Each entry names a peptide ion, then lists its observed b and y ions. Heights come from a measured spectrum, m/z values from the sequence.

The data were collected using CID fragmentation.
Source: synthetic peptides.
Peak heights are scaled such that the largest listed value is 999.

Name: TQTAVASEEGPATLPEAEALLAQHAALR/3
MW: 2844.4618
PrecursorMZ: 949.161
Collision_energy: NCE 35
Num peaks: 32
402.1983 20 b4
430.2773 10 y4
440.2616 10 y8^2
501.2667 60 b5
567.3362 20 y5
572.3038 50 b6
659.3359 20 b7
695.3947 30 y6
696.8834 10 y13^2
745.4097 70 y14^2
766.4318 50 y7
788.3785 70 b8
801.9517 70 y15^2
852.4756 50 y16^2
879.5159 30 y8
887.9941 20 y17^2
917.4211 150 b9
936.5205 649 y18^2
965.0312 659 y19^2
974.4425 60 b10
992.6000 20 y9
1029.5526 679 y20^2
1063.6371 20 y10
1094.0739 300 y21^2
1137.5898 779 y22^2
1142.5323 20 b12
1173.1084 999 y23^2
1222.6426 280 y24^2
1243.5801 20 b13
1258.1611 130 y25^2
1308.6851 150 y26^2
1489.8121 80 y14

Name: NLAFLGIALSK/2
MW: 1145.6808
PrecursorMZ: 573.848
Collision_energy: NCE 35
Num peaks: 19
228.1343 370 b2
234.1448 80 y2
299.1714 340 b3
347.2289 120 y3
418.2660 160 y4
446.2398 200 b4
460.2842 20 y9^2
516.8262 40 y10^2
531.3501 100 y5
559.3239 280 b5
588.3715 509 y6
616.3453 40 b6
701.4556 400 y7
729.4294 90 b7
800.4665 90 b8
848.5240 679 y8
913.5505 100 b9
919.5612 999 y9
1000.5826 30 b10

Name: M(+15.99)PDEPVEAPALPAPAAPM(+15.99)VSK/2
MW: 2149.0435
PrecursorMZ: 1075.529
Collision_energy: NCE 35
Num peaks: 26
480.2487 20 y4
489.1650 110 b4
577.3014 160 y5
584.8234 10 y12^2
648.3385 50 y6
685.2861 50 b6
814.3287 110 b7
816.4284 270 y8
831.4502 60 y17^2
885.3658 360 b8
887.4655 60 y9
895.9715 110 y18^2
953.4850 20 y19^2
984.5182 999 y10
1053.4557 60 b10
1097.6023 110 y11
1166.5398 440 b11
1168.6394 90 y12
1265.6923 969 y13
1334.6296 130 b13
1336.7294 280 y14
1465.7720 130 y15
1502.7196 30 b15
1573.7567 100 b16
1661.8931 170 y17
1790.9357 10 y18

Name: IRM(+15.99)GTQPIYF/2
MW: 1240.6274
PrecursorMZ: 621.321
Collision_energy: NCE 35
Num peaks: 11
329.1496 250 y2
400.7078 30 b7^2
457.2498 90 b8^2
539.2864 999 y4
575.2970 20 b5
667.3450 10 y5
703.3556 310 b6
800.4083 10 b7
913.4924 410 b8
972.4495 20 y8
1076.5558 20 b9

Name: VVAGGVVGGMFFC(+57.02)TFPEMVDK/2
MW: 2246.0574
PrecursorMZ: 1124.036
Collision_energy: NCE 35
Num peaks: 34
361.2082 50 y3
384.2242 60 b5
483.2926 120 b6
492.2487 110 y4
582.3610 200 b7
621.2913 40 y5
637.2832 30 y10^2
639.3824 70 b8
696.4039 50 b9
718.3440 999 y6
827.4444 190 b10
833.3591 20 y14^2
865.4124 300 y7
882.8933 20 y15^2
932.4276 60 y16^2
960.9383 90 y17^2
966.4601 160 y8
974.5128 200 b11
989.4490 270 y18^2
1024.9675 180 y19^2
1074.5018 10 y20^2
1273.5592 370 y10
1281.6118 100 b13
1382.6595 110 b14
1420.6276 410 y11
1529.7279 490 b15
1551.6681 40 y12
1608.6896 260 y13
1626.7808 40 b16
1665.7109 649 y14
1755.8234 50 b17
1764.7794 390 y15
1886.8638 80 b18
1985.9323 110 b19

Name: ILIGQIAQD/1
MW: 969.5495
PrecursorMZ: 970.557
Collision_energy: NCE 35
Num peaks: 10
340.2595 40 b3
446.2245 50 y4
525.3395 320 b5
574.2831 90 y5
631.3046 200 y6
638.4236 609 b6
709.4607 569 b7
744.3887 380 y7
837.5193 999 b8
857.4727 20 y8

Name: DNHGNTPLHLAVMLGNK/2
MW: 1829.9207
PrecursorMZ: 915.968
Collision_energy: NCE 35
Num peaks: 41
318.1772 70 y3
367.1360 53 b3
423.2493 35 y8^2
424.1575 35 b4
425.1961 18 b8^2
431.2613 88 y4
493.7256 35 b9^2
538.2004 105 b5
550.2676 35 b10^2
562.3018 210 y5
585.7861 53 b11^2
596.8472 53 y11^2
635.3204 210 b12^2
639.2481 193 b6
647.3710 18 y12^2
661.3702 105 y6
700.8406 88 b13^2
704.3925 70 y13^2
732.4073 315 y7
736.3009 193 b7
757.3826 140 b14^2
785.8934 123 b15^2
801.4327 631 y15^2
842.9149 263 b16^2
845.4913 140 y8
849.3849 105 b8
858.4541 999 y16^2
982.5502 123 y9
986.4438 158 b9
1095.6343 18 y10
1099.5280 175 b10
1170.5651 123 b11
1192.6871 386 y11
1269.6334 263 b12
1293.7347 123 y12
1400.6740 88 b13
1407.7777 70 y13
1464.7992 105 y14
1513.7581 88 b14
1570.7794 35 b15
1684.8224 18 b16

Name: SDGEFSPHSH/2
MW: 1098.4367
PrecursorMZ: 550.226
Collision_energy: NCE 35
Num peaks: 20
203.0663 60 b2
243.1088 50 y2
260.0877 60 b3
356.1641 50 y6^2
380.1677 140 y3
389.1303 260 b4
420.6854 50 y7^2
449.1961 999 y8^2
472.6909 20 b9^2
477.2205 609 y4
506.7096 130 y9^2
536.1987 220 b5
564.2525 539 y5
623.2308 140 b6
711.3209 909 y6
720.2835 20 b7
840.3635 60 y7
857.3424 60 b8
897.3849 160 y8
944.3745 30 b9

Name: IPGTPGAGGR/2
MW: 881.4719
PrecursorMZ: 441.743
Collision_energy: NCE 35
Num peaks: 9
211.1441 40 b2
257.6403 50 y6^2
369.2133 230 b4
385.2012 999 y9^2
417.2205 20 y5
514.2732 490 y6
615.3209 20 y7
672.3423 220 y8
769.3951 70 y9